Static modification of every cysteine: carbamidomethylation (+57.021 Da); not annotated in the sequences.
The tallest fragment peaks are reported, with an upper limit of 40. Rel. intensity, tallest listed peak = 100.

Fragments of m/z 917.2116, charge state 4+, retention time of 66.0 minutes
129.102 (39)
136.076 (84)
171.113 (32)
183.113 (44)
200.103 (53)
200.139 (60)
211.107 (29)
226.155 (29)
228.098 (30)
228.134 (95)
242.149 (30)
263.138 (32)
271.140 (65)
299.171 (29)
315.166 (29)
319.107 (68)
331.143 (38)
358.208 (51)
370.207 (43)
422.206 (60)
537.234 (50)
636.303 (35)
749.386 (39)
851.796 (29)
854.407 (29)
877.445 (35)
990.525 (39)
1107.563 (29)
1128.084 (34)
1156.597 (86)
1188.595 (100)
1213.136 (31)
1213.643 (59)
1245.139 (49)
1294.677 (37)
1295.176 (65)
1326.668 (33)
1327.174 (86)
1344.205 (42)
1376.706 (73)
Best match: LNSCAVAAQVYIGSEYEHQSIKNIIQLVDAGM[Oxidation]K (probable)
PTMs: oxidation on M32
Theoretical neutral mass: 3664.8229 Da
Intensity explained: 78%
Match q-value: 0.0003
Protein match: 3-hydroxy-5-phosphonooxypentane-2,4-dione thiolase (lsrF, Q8XAZ1)
Protein's organism: Escherichia coli
Measured neutral mass: 3664.817 Da
Order not fixed by the main ion series: L1-N2, C4-V10, G13-I24, A30-K33
Peak identities: {"y4": 422.206, "y5 +D": 537.234, "y6 +V": 636.303, "y7 +L": 749.386, "y8 +Q": 877.445, "y9 +I": 990.525, "y21(2+)": 1188.595, "y22(2+) +I": 1245.139, "y23(2+) +Y": 1326.668, "b2 +LN": 228.134, "b3 +S": 315.166, "y1-18": 129.102, "y4-64": 358.208, "y19-18(2+)": 1107.563, "y21-64(2+)": 1156.597, "y22-64(2+)": 1213.136, "y23-64(2+)": 1294.677, "b2-17": 211.107, "a2": 200.139, "internal-AVA": 242.149, "internal-AAQ": 271.140, "internal-AQV": 299.171, "internal-SCA": 319.107, "internal-CAV": 331.143, "internal-VAAQ": 370.207, "imm Y": 136.076, "y22-64(2+)+i": 1213.643, "y23-64(2+)+i": 1295.176, "y23(2+)+i": 1327.174}

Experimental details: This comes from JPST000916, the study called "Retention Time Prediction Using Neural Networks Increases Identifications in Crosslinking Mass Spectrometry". The sample was taken from Escherichia coli. Sample details: material: Fanconi anaemia monoubiquitin ligase complex; extract: SCX fractionation; fraction: SCX 25 to 28. Protease for the digest: trypsin. The instrument was Q Exactive.